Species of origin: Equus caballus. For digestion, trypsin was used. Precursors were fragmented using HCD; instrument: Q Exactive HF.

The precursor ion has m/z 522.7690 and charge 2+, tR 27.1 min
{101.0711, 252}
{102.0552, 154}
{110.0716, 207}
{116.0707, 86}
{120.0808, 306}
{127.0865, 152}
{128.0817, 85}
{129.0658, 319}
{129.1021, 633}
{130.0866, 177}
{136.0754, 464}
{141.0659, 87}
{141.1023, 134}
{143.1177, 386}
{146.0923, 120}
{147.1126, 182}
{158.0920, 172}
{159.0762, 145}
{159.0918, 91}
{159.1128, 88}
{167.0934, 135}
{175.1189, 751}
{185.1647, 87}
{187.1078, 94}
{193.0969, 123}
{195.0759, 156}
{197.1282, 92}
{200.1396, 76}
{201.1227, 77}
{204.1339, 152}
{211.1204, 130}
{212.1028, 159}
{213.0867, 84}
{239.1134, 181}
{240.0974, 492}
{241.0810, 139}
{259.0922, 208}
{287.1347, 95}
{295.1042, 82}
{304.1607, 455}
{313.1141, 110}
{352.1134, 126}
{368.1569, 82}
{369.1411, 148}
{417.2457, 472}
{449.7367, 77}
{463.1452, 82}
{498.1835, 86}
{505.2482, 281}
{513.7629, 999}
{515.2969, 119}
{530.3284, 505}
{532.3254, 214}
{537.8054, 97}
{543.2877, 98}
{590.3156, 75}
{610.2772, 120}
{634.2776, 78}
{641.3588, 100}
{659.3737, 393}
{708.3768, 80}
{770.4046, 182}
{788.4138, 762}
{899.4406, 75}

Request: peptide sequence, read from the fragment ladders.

The uncharged mass of the precursor at m/z 522.7690 (2+) is 1043.523 Da.

y series, C-terminal residue first, counted from water plus a proton (19.018):
y1 175.1189: +156.1011 = R
y2 304.1607: +129.0418 = E
y3 417.2457: +113.0850 = L/I
y4 530.3284: +113.0827 = L/I
y5 659.3737: +129.0453 = E
y6 788.4138: +129.0401 = E
Mass difference, last y ion to MH+: 256.12 = possibly Q + Q

What the steps support is <256.12>EELLER; they leave the rest open. Read L as L or I.

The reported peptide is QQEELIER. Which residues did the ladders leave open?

256.12: QQ, 256.117 by calculation
The whole peptide comes to 1043.525 Da, against 1043.523 measured.

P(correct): 0.95
Lower-ranked matches: QQEELLER (prob. 0.05)
Marked peaks for the first candidate: y(1) +R = 175.1189; y(2) +E = 304.1607; y(3) +I = 417.2457; y(4) +L = 530.3284; y(5) +E = 659.3737; y(6) +E = 788.4138; y(1)-NH3 = 158.0920; y(2)-NH3 = 287.1347; y(5)-H2O = 641.3588; y(6)-H2O = 770.4046; y(7)-NH3 = 899.4406; y(7)-H2O++ = 449.7367; b(2)-H2O = 239.1134; b(2)-NH3 = 240.0974; b(3)-H2O = 368.1569; b(3)-NH3 = 369.1411; b(4)-NH3 = 498.1835; b(5)-H2O = 610.2772; a(1) = 101.0711; p-H2O++ = 513.7629; internal-EE-H2O = 241.0810; internal-EE = 259.0922; imm. E = 102.0552